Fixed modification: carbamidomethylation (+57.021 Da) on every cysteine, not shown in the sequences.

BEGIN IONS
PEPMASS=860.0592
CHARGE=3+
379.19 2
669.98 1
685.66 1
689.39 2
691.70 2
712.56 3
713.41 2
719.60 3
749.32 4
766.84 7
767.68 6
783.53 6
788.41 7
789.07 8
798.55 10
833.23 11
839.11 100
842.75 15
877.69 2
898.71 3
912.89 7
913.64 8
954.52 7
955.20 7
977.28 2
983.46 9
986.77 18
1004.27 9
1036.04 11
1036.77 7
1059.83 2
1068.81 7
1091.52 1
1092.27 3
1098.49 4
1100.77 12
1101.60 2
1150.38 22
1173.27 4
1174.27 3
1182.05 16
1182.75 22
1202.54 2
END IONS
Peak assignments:
y5	712.56
y6	783.53
y8	983.46
y9	1098.49
y12^2	749.32
y14^2	877.69
y15^2	912.89
y16^2	986.77
y17^2	1036.04
y18^2	1100.77
y19^2	1182.05
b3	379.19
b8	954.52
b13^2	798.55
b15^2	898.71
y19-H2O^2	1173.27
b19-H2O^2	1150.38
y5 M+1	713.41
Interpretation: SQYEVM[Oxidation]AEQNRKDAEAW[Oxidation]FTSR - medium
Neutral mass: 2577.156 Da

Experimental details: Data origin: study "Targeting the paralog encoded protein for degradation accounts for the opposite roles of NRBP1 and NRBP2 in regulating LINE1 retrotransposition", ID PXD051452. This sample is of Homo sapiens origin. Peptides were generated by digestion with trypsin. Expect fragment mass errors of up to 0.5 m/z.